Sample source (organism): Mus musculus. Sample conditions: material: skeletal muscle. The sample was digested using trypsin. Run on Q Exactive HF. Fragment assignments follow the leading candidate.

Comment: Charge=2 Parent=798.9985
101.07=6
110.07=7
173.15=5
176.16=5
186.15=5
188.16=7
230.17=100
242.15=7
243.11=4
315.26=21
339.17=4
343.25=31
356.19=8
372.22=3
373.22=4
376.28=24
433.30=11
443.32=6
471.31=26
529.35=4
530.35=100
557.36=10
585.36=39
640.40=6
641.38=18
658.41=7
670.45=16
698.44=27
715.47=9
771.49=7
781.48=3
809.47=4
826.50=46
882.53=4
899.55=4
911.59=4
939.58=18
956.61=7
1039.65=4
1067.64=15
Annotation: 376.28 y1 +K(+229.16), 433.30 y2 +G, 530.35 y3 +P, 658.41 y4 +Q, 771.49 y5 +L, 899.55 y6 +Q, 343.25 b1 +(+229.16)-L, 471.31 b2 +Q, 585.36 b3 +N, 698.44 b4 +L, 826.50 b5 +Q, 939.58 b6 +L, 1067.64 b7 +Q, 640.40 y4-H2O, 641.38 y4-NH3, 882.53 y6-NH3, 809.47 b5-NH3, 315.26 a1, 443.32 a2, 557.36 a3, 670.45 a4, 911.59 a6, 1039.65 a7, 242.15 int. LQ, 243.11 int. QN, 356.19 int. QNL, 101.07 imm Q, 230.17 cleaved tag
Proposed sequence: (+229.16)-LQNLQLQPGK(+229.16), 0.99
Mods: a TMT 6/10/11-plex tag on the N-terminus and a TMT 6/10/11-plex tag on K10 | Calculated monoisotopic mass: 1595.9765 Da | Intensity explained: 90% | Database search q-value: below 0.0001